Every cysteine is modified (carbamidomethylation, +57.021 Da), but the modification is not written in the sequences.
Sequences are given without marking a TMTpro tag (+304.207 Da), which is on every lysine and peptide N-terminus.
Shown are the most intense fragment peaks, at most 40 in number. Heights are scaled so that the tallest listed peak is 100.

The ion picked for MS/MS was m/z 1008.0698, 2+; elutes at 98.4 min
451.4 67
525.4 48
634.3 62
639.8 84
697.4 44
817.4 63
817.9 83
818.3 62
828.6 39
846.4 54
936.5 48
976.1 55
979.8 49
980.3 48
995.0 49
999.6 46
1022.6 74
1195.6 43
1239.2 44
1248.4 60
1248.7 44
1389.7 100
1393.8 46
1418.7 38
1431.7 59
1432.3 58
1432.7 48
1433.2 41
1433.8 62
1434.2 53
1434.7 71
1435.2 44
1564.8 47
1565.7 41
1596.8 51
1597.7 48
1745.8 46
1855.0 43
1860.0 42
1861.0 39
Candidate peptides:
- INLNSEEEALFK, probability 0.50
- anything else, probability 0.50
Precursor neutral mass: 2014.125 Da
Fragment ions: 451.4: y1, 846.4: b5, 1564.8: b11, 1565.7: b11 iso1

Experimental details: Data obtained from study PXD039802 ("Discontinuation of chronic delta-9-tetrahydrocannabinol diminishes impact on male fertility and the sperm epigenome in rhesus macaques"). Derived from Macaca mulatta. The protein sample was treated with trypsin for digestion. MS instrument: Orbitrap Fusion. Fragments were measured at unit resolution, so match them within 0.5 m/z.